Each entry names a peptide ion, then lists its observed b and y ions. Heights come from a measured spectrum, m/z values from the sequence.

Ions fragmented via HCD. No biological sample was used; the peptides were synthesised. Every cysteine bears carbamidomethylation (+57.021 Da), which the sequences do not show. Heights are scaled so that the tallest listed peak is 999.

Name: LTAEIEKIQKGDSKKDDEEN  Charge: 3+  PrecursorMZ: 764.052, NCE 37
133.061 <546> = y1
215.139 <999> = b2
262.103 <53> = y2
286.176 <107> = b3
415.219 <493> = b4
528.303 <40> = b5
749.295 <293> = y6
753.358 <80> = y13 2+
785.440 <160> = b7
817.405 <160> = y14 2+
877.390 <80> = y7
881.926 <120> = y15 2+
898.524 <53> = b8
938.468 <173> = y16 2+
964.422 <320> = y8
1002.990 <146> = y17 2+
1038.508 <213> = y18 2+
1079.449 <67> = y9
1089.032 <107> = y19 2+
1136.470 <333> = y10
1264.565 <213> = y11
1392.624 <67> = y12
1505.708 <107> = y13

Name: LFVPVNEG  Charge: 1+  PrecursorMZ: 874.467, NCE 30
205.082 <10> = y2
261.160 <320> = b2
319.125 <330> = y3
360.228 <70> = b3
418.193 <40> = y4
457.281 <60> = b4
515.246 <999> = y5
614.314 <110> = y6
799.435 <20> = b7

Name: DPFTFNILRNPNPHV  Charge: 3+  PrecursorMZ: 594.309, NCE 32
118.086 <30> = y1
213.087 <390> = b2
255.145 <160> = y2
352.198 <589> = y3
360.155 <220> = b3
417.222 <40> = y7 2+
461.203 <80> = b4
473.764 <90> = y8 2+
530.307 <70> = y9 2+
563.294 <130> = y5
587.328 <240> = y10 2+
609.817 <50> = b10 2+
658.343 <50> = b11 2+
660.862 <659> = y11 2+
677.337 <60> = y6
711.386 <999> = y12 2+
784.920 <719> = y13 2+
833.438 <100> = y7
835.398 <30> = b7
946.522 <120> = y8
1059.606 <40> = y9
1173.649 <70> = y10
1218.627 <120> = b10

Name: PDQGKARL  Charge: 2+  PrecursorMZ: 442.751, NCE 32
213.087 <400> = b2
288.203 <60> = y2
336.711 <80> = y6 2+
341.146 <110> = b3
359.240 <210> = y3
377.204 <40> = b7 2+
394.225 <250> = y7 2+
487.335 <90> = y4
544.357 <579> = y5
672.415 <859> = y6
787.442 <999> = y7

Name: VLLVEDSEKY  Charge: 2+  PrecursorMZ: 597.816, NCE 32
182.081 <50> = y1
213.160 <999> = b2
310.176 <250> = y2
326.244 <240> = b3
425.312 <10> = b4
439.219 <50> = y3
526.251 <160> = y4
641.278 <180> = y5
770.320 <470> = y6
869.389 <559> = y7
982.473 <759> = y8
1095.557 <110> = y9

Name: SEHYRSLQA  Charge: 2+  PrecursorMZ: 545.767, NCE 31
217.082 <90> = b2
218.114 <110> = y2
354.141 <190> = b3
380.672 <50> = b6 2+
437.214 <150> = b7 2+
437.730 <999> = y7 2+
501.244 <599> = b8 2+
502.251 <70> = y8 2+
574.331 <130> = y5
673.305 <50> = b5
737.394 <440> = y6
760.337 <60> = b6
873.421 <240> = b7
874.453 <290> = y7
1001.480 <20> = b8

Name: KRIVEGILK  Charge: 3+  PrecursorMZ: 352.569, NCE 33
143.105 <28> = b2 2+
147.113 <999> = y1
199.647 <56> = b3 2+
260.197 <805> = y2
285.203 <180> = b2
342.214 <69> = b6 2+
373.281 <69> = y3
398.287 <69> = b3
398.756 <28> = b7 2+
430.302 <375> = y4
455.298 <14> = b8 2+
464.303 <83> = y8 2+
497.356 <69> = b4
559.345 <222> = y5
626.398 <125> = b5
658.413 <28> = y6
683.420 <694> = b6
796.504 <208> = b7

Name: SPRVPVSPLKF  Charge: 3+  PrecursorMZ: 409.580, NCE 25
166.086 <40> = y1
185.092 <50> = b2
220.634 <80> = b4 2+
252.663 <370> = y4 2+
269.161 <999> = b5 2+
294.181 <280> = y2
296.179 <210> = y5 2+
318.695 <150> = b6 2+
341.193 <40> = b3
362.211 <220> = b7 2+
394.239 <30> = y7 2+
407.265 <90> = y3
410.737 <10> = b8 2+
440.262 <739> = b4
504.318 <519> = y4
521.824 <20> = y9 2+
531.327 <20> = b10 2+
570.350 <40> = y10 2+
591.350 <539> = y5
636.383 <360> = b6
690.419 <30> = y6
723.415 <90> = b7
933.552 <10> = b9

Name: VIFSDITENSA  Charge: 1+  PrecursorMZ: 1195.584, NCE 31
213.160 <719> = b2
291.130 <80> = y3
360.228 <250> = b3
447.260 <100> = b4
521.220 <90> = y5
562.287 <999> = b5
675.371 <200> = b6
776.419 <120> = b7
905.461 <60> = b8